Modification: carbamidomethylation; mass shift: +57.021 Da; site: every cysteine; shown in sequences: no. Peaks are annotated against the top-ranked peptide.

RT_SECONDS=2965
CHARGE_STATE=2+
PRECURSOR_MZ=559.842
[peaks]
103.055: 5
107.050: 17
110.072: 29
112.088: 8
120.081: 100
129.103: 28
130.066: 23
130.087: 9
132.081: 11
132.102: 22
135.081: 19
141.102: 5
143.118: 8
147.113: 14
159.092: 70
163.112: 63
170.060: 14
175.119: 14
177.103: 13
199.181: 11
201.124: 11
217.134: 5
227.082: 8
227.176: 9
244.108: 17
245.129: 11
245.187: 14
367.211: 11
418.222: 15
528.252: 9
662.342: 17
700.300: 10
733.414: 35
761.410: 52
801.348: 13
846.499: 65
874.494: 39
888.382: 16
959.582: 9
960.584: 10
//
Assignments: 112.088 [imm(R-NH3)], 120.081 [imm(F)], 132.102 [y1], 227.176 [y2-H2O], 244.108 [b2-H2O], 245.187 [y2], 418.222 [b3], 662.342 [b5], 733.414 [a6], 761.410 [b6], 846.499 [a7], 874.494 [b7]
Match: FNRPFVLII
Match confidence: confident, 99%
Not ruled out: nothing close
Modified residues: none | Elemental formula: C56H87N13O11 | Theoretical neutral mass: 1117.6648 Da | Bond coverage: 5 of 8 | Specificity: one end was not made by the enzyme

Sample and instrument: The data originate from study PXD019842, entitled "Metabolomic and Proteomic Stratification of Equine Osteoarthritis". The biological source of the sample is Equus caballus. Proteolysis: trypsin. The instrument in this experiment was Q Exactive.